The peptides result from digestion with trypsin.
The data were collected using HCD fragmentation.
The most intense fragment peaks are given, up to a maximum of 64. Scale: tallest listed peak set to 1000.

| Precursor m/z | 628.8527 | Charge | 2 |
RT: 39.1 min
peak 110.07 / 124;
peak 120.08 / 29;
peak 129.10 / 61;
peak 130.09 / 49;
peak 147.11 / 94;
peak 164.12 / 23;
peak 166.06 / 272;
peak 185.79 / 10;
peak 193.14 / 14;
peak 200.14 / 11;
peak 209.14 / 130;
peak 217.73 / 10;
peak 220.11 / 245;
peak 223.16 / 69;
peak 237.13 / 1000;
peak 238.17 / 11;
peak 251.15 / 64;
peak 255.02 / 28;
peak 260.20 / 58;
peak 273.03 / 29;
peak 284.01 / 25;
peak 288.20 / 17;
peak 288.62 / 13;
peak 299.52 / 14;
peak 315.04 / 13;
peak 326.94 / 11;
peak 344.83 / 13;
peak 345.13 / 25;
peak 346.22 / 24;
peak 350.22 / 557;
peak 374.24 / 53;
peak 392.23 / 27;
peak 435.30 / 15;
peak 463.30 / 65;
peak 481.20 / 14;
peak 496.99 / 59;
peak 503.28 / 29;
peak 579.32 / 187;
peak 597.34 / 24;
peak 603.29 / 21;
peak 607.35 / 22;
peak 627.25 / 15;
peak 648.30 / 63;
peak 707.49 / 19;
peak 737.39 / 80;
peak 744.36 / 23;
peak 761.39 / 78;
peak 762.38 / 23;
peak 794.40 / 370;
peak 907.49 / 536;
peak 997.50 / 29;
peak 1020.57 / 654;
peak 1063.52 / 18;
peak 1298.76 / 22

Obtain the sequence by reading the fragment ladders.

The precursor appears at m/z 628.8527 with charge 2+; its neutral mass is 1255.691 Da.

Reading the y ions from the C-terminus, with water plus a proton (19.018) as the start:
y1 147.11: +128.09 = K
y2 260.20: +113.09 = L/I
y3 374.24: +114.04 = N
y4 503.28: +129.04 = maybe E
y6 737.39: +234.11 = possibly A + Y, or F + S, or H + P (order not shown)
y7 794.40: +57.01 = G
y8 907.49: +113.09 = L/I
y9 1020.57: +113.08 = L/I
Step from the final y ion to the whole peptide (MH+): 236.13 = possibly H + V (order not shown)

From a start of one proton (1.007), the b ions read from the N-terminal end:
b2 237.13: +236.12 = possibly H + V (order not shown)
b3 350.22: +113.09 = L/I
b4 463.30: +113.08 = L/I
b6 607.35: +144.05 = possibly G + S (order not shown)
b 997.50: +390.15 = residues left unassigned
Subtracting water and the last b ion from MH+: 241.19 = possibly K + L/I (order not shown)

Joining the ladders at b 607.35 and y 737.39: 87.03 = S
Joining the ladders at b 607.35 and y 503.28: 147.08 = F

Putting the steps together: [236.12 Da]LLGSF[129.04 Da]NLK. This is not a full sequence. I and L are not distinguished.

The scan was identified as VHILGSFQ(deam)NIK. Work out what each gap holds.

VH weighs 236.127, for the gap of 236.12.
Q(deam) weighs 129.043, for the gap of 129.04.
Peptide mass: 1255.692 Da (calculated).

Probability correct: 0.95
Fragment annotation: immonium H (110.07), immonium F (120.08), y1-H2O (129.10), y1-NH3 (130.09), y1 (147.11), a2 (209.14), internal HI-CO (223.16), b2 (237.13), internal HI (251.15), y2 (260.20), b3 (350.22), y3 (374.24), b4 (463.30), y4 (503.28), y10(2+) (579.32), b6 (607.35), y6 (737.39), y7 (794.40), y8 (907.49), b9 (997.50), y9 (1020.57)